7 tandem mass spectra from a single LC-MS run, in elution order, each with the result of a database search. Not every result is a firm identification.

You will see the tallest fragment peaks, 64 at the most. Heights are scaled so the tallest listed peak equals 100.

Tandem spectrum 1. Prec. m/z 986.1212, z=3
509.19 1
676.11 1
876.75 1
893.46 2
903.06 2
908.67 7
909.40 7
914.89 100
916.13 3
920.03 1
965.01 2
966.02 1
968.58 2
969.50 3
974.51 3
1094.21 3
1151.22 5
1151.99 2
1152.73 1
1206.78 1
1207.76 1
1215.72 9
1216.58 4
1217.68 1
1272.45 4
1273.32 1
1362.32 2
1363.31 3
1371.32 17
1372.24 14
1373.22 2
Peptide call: SQPTIENSM[Oxidation]NSSSNLSSSDSAAKEEIAR
Reliability: 90%
Formula: C116H194N36O52S
Mass error: +1.8 ppm
Bond coverage: 6 of 27
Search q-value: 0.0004
Assignments:
914.89: y26 3+
974.51: y9
1094.21: y21 2+
1151.22: y22 2+
1215.72: y23 2+
1272.45: y24 2+
1371.32: y26 2+

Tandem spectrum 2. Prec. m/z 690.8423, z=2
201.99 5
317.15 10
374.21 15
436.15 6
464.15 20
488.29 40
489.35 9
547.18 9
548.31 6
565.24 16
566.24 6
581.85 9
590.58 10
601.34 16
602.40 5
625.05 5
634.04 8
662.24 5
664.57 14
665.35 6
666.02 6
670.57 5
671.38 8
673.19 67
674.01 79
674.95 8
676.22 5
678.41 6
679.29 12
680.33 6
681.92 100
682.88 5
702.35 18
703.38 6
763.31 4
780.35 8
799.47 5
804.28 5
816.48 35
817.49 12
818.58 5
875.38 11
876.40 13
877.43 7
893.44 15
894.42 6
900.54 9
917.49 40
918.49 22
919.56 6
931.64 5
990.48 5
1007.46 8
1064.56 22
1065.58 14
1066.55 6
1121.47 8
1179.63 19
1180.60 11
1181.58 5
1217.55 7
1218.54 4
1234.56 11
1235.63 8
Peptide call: NSDFTNTLNNLK
Reliability: 99%
Formula: C58H93N17O22
Mass error: +1.4 ppm
Bond coverage: 11 of 11
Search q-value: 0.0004
Assignments:
201.99: b2
317.15: b3
374.21: y3
436.15: a4
464.15: b4
488.29: y4
489.35: y4 isotope
547.18: b5-H2O
565.24: b5
566.24: b5 isotope
590.58: y10 2+
601.34: y5
602.40: y5 isotope
634.04: y11 2+
662.24: b6-NH3
679.29: b6
680.33: b6 isotope
681.92: prec-H2O 2+
702.35: y6
703.38: y6 isotope
763.31: b7-NH3
780.35: b7
799.47: y7-NH3
816.48: y7
817.49: y7 isotope
875.38: b8-H2O
876.40: b8-NH3
877.43: b8-NH3 isotope
893.44: b8
894.42: b8 isotope
900.54: y8-NH3
917.49: y8
918.49: y8 isotope
990.48: b9-NH3
1007.46: b9
1064.56: y9
1065.58: y9 isotope
1121.47: b10
1179.63: y10
1180.60: y10 isotope
1217.55: b11-NH3
1218.54: b11-NH3 isotope
1234.56: b11
1235.63: b11 isotope

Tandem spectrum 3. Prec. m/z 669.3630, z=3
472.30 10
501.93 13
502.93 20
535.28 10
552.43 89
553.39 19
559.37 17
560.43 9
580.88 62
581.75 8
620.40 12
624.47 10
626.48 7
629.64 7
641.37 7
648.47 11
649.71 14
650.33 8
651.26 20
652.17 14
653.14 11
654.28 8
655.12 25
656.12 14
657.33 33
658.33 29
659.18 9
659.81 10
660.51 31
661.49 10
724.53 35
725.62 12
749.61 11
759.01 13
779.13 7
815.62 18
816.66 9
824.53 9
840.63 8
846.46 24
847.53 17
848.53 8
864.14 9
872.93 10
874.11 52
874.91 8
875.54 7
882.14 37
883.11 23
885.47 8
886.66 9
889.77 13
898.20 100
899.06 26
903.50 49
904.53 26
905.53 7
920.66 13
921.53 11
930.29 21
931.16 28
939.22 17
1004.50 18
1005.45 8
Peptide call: TPAENLSYQVGWTSLVLK
Reliability: 90%
Formula: C92H144N22O28
Mass error: +7.5 ppm
Bond coverage: 9 of 17
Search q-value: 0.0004
Assignments:
472.30: y4
501.93: y9 2+
502.93: b9 2+
552.43: b10 2+
559.37: y5
560.43: y5 isotope
580.88: b11 2+
626.48: b6
660.51: y6
661.49: y6 isotope
724.53: b13 2+
824.53: b15 2+
846.46: y7
874.11: b16 2+
885.47: y8-H2O
903.50: y8
1004.50: b9
1005.45: b9 isotope

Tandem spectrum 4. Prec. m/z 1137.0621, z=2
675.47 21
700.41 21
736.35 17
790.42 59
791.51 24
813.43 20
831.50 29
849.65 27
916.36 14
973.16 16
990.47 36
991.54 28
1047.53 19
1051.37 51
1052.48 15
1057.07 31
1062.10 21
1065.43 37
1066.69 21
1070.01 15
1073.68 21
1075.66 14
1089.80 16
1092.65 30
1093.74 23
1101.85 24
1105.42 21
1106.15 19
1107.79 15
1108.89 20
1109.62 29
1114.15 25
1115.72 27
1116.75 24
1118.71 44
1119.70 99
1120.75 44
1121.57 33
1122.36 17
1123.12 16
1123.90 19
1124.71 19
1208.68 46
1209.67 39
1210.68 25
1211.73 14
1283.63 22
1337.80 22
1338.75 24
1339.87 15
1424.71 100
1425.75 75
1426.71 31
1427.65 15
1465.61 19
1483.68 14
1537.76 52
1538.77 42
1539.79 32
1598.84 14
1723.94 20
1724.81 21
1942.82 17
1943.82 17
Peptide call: YGDTLSVISEAM[Oxidation]SIDMNVLAK
Reliability: 90%
Formula: C97H161N23O35S2
Mass error: +5.7 ppm
Bond coverage: 9 of 20
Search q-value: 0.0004
Assignments:
675.47: y6
736.35: b7
790.42: y7
791.51: y7 isotope
831.50: b8-H2O
849.65: b8
990.47: y9
991.54: y9 isotope
1047.53: b10-H2O
1065.43: b10
1208.68: y11
1209.67: y11 isotope
1283.63: b12
1337.80: y12
1424.71: y13
1425.75: y13 isotope
1465.61: b14-H2O
1483.68: b14
1537.76: y14
1538.77: y14 isotope
1598.84: b15
1723.94: y16
1724.81: y16 isotope
1942.82: b18
1943.82: b18 isotope

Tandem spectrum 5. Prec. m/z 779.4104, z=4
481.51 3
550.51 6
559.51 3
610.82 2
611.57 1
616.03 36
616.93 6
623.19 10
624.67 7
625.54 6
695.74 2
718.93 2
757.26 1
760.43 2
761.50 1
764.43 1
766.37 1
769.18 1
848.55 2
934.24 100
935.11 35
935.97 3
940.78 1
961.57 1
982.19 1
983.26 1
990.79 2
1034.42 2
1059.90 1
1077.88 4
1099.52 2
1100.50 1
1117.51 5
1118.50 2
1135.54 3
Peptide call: VADFTNSLISSIPSLNLSELHLTQEEEK
Reliability: 60%
Competing matches: none of these 40%
Assignments:
623.19: y16 3+
934.24: y16 2+
1077.88: y19 2+
1117.51: b11-H2O
1135.54: b11

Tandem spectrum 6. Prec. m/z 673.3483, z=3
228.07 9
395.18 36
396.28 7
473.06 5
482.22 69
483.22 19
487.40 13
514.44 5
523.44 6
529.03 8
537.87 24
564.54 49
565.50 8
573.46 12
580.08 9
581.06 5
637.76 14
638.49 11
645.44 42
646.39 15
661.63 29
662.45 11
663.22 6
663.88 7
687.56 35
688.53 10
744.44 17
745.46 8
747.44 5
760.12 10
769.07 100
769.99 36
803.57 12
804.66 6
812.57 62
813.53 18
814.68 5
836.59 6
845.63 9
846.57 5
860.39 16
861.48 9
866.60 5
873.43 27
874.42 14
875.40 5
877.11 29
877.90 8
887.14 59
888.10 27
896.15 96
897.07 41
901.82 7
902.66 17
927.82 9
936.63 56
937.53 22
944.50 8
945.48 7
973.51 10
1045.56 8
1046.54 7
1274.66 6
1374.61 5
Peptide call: NITMTEGILTAEVYSFTK
Reliability: 99%
Formula: C90H144N20O30S
Mass error: +7.6 ppm
Bond coverage: 12 of 17
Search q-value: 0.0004
Assignments:
228.07: b2
395.18: y3
396.28: y3 isotope
482.22: y4
483.22: y4 isotope
487.40: b9 2+
514.44: y9-H2O 2+
523.44: y9 2+
529.03: b10-H2O 2+
537.87: b10 2+
564.54: b11-H2O 2+
573.46: b11 2+
580.08: y10 2+
637.76: b12 2+
645.44: y5
646.39: y5 isotope
687.56: b13 2+
744.44: y6
745.46: y6 isotope
747.44: b7
760.12: b14-H2O 2+
769.07: b14 2+
803.57: b15-H2O 2+
812.57: b15 2+
836.59: y15-H2O 2+
845.63: y15 2+
860.39: b8
861.48: b8 isotope
873.43: y7
874.42: y7 isotope
877.11: b16-H2O 2+
887.14: y16-H2O 2+
896.15: y16 2+
936.63: b17 2+
944.50: y8
973.51: b9
1045.56: y9
1046.54: y9 isotope
1274.66: b12

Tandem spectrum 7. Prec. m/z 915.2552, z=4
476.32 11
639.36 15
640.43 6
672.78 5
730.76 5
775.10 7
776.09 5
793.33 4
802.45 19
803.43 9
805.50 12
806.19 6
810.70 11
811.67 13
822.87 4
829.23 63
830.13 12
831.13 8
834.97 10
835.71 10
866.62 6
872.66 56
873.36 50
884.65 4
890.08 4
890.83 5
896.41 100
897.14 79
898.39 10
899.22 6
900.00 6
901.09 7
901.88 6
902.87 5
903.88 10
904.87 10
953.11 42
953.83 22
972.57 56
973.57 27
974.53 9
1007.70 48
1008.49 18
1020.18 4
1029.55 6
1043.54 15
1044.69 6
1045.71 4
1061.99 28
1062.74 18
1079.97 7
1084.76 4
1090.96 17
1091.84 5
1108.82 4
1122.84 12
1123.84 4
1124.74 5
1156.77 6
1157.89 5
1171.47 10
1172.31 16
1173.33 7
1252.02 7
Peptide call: NAAVTLGIEHATISVAAPIKVTGESALAGIYYSLEK
Reliability: 90%
Formula: C165H269N41O52
Mass error: +6.9 ppm
Bond coverage: 9 of 35
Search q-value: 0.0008
Assignments:
476.32: y4
639.36: y5
640.43: y5 isotope
775.10: b16 2+
802.45: y6
803.43: y6 isotope
810.70: b17 2+
834.97: b26 3+
872.66: b27 3+
896.41: b28 3+
953.11: b30 3+
972.57: y8
973.57: y8 isotope
1007.70: b31 3+
1043.54: y9
1044.69: y9 isotope
1090.96: b33 3+ or y21 2+
1156.77: y10
1157.89: y10 isotope
1171.47: b35 3+

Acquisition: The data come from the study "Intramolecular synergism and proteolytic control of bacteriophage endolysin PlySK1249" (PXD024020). The study's record names Streptococcus agalactiae FSL S3-026 and Streptococcus dysgalactiae subsp. equisimilis SK1249. Protein digestion was performed with trypsin. The fragment scans are low resolution (about ±0.5 m/z).